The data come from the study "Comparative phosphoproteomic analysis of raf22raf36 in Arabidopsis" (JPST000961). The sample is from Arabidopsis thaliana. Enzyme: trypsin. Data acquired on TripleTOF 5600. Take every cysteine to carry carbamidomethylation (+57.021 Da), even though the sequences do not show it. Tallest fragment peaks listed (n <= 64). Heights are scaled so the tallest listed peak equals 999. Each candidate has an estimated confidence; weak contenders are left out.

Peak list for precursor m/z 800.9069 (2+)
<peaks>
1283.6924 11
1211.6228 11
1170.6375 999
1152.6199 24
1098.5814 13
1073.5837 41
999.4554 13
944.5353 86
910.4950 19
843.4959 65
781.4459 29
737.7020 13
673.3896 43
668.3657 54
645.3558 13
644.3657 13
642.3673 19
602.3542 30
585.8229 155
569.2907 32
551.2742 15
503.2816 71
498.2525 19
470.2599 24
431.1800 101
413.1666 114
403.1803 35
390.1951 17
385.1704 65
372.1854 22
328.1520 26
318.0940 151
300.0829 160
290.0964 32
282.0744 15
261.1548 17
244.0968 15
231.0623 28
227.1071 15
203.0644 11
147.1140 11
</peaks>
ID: DDSIPETGIAVIENK (confidence 0.99)
Elemental formula: C68H113N17O27
Monoisotopic mass: 1599.7992 Da
Error: +0.0 ppm
Explained intensity: 90%
Cleavages seen: 12 of 14
Observed mass: 1599.799 Da
Order not shown by the fragments: G8-I9
Annotated peaks: 1170.6375 y11, 300.0829 b3-H2O, 585.8229 y11^2+, 318.0940 b3, 413.1666 b4-H2O, 431.1800 b4, 944.5353 y9, 503.2816 y4, 385.1704 internal-PETG, 843.4959 y8, 673.3896 y6, 1073.5837 y10, 403.1803 a4, 290.0964 a3, 569.2907 internal-PETGIA, 602.3542 y5, 231.0623 b2, 328.1520 internal-PET, 1152.6199 y11-H2O, 372.1854 y3-H2O, 642.3673 y12^2+, 261.1548 y2, 390.1951 y3, 999.4554 b10, 147.1140 y1, 203.0644 a2, 1211.6228 b12